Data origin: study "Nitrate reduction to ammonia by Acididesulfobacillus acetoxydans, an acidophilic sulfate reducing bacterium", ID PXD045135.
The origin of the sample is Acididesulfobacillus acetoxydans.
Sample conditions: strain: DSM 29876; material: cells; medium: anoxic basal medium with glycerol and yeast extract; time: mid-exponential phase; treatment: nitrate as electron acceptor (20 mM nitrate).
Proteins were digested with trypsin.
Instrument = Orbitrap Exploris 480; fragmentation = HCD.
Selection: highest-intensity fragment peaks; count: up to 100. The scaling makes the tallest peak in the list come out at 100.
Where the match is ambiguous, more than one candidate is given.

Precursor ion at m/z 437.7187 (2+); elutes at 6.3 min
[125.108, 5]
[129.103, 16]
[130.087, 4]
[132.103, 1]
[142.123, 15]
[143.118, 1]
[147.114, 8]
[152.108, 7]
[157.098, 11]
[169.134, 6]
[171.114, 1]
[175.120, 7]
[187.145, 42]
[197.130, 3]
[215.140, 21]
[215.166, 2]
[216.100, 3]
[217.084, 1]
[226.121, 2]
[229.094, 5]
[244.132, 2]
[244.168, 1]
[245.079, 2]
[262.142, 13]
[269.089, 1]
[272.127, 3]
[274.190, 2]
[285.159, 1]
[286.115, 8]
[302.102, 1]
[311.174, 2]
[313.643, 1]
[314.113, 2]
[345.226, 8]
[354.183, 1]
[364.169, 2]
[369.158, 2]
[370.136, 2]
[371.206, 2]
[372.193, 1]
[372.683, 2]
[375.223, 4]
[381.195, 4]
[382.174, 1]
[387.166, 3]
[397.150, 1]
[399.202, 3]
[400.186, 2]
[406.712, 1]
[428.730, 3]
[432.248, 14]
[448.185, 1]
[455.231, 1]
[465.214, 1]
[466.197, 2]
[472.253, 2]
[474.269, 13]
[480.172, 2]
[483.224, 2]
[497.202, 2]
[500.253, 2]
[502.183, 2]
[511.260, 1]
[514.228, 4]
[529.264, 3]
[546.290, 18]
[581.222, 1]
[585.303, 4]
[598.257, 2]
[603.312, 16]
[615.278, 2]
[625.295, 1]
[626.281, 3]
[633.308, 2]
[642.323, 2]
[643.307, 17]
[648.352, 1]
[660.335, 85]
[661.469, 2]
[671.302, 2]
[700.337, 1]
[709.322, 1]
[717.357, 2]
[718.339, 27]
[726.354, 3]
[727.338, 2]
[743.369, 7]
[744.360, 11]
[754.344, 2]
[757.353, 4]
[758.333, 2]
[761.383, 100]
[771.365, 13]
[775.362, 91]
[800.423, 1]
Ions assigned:
ion	m/z
y7	775.362
y6	718.339
a2	129.103
y5	603.312
y4	474.269
b2	157.098
y3	345.226
y1	175.120
y7-18	757.353
y5-18	585.303
b3	272.127
a3	244.132
y2	274.190
y7-17	758.333
internal GDE	302.102
First choice: VGDEEAVR
Conf.: near certain
Modifications: none; Intensity explained: 29%; Backbone bonds with an ion: 7 of 7; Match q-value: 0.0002; From protein: Tryptophan synthase beta chain (trpB, A0A8S0VXM0); Order not fixed by the main ion series: none